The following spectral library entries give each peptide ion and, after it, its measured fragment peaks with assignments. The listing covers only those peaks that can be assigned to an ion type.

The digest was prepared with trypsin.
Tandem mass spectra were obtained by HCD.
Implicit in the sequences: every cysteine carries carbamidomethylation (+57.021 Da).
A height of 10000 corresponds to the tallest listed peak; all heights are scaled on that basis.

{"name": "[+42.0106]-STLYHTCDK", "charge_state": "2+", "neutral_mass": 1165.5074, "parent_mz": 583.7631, "MZ": [84.082,86.097,88.040,102.056,110.072,129.103,130.086,133.043,136.076,147.113,213.087,231.098,262.140,326.173,344.182,422.170,523.220,642.261,660.275,823.338], "int": [4670,10000,2947,4382,3340,5659,3206,1788,2379,5112,2996,1984,976,892,898,976,2134,881,1974,2250], "ann": ["Imm-K-NH3","Imm-L/I","Imm-D","a1","Imm-H","y1-H2O","y1-NH3","Imm-C(cam)","Imm-Y","y1","b2-H2O","b2","y2","b3-H2O","b3","y3","y4","y5-H2O","y5","y6"]}
Est. probability: 0.99

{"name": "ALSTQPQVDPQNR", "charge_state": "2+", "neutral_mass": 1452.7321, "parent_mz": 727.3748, "MZ": [101.071,157.134,171.077,175.119,185.129,189.086,226.119,230.113,254.149,299.133,317.146,355.197,440.215,477.247,497.246,514.273,629.301,856.429,953.477], "int": [1058,1958,1242,840,2725,1216,1036,735,874,658,599,1350,1278,1686,811,10000,1315,656,8999], "ann": ["Imm-Q","a2","ST-H2O internal","y1","b2","ST internal","QP internal","TQ internal","b3-H2O","STQ-H2O internal","STQ internal","b4-H2O","PQVD internal","y8^2","y4-NH3","y4","y5","y7","y8"]}
Est. probability: 0.99